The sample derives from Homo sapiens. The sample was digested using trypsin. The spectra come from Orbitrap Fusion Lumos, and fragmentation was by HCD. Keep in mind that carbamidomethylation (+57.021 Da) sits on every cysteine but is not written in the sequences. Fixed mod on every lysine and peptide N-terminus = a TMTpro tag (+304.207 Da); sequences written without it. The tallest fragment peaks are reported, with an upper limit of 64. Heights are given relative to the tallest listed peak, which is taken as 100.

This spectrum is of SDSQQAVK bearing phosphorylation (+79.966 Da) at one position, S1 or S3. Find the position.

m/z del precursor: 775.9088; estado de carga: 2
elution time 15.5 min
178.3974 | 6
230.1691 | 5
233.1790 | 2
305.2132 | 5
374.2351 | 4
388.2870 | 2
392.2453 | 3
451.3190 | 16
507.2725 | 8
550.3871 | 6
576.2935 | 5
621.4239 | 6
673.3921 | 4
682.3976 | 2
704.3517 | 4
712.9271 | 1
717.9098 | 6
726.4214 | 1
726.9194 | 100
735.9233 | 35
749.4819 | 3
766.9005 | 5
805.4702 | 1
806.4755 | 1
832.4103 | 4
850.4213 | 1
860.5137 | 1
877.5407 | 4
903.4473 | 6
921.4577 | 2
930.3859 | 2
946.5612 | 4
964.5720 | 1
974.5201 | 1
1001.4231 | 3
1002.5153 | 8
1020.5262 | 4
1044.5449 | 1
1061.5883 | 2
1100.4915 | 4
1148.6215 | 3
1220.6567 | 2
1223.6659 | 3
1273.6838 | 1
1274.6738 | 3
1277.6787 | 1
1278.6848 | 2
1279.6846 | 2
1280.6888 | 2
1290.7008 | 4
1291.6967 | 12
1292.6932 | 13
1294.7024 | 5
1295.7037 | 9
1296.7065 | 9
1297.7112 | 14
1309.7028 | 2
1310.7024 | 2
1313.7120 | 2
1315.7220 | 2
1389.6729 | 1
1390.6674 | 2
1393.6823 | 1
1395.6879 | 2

The peptide is SDS[Phospho]QQAVK, with the modification on S3. It is S3, and not S1, that fits b1 at 392.2453, b2 at 507.2725 and y6 at 1044.5449.

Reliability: 0.99
Marked peaks:
305.2132	tag ion
392.2453	b1
451.3190	y1
507.2725	b2
550.3871	y2
576.2935	b3-H3PO4
621.4239	y3
704.3517	b4-H3PO4
726.9194	parent-H3PO4++
749.4819	y4
766.9005	parent-H2O++
832.4103	b5-H3PO4
860.5137	y5-NH3
877.5407	y5
903.4473	b6-H3PO4
930.3859	b5
946.5612	y6-H3PO4
1001.4231	b6
1002.5153	b7-H3PO4
1044.5449	y6
1061.5883	y7-H3PO4
1100.4915	b7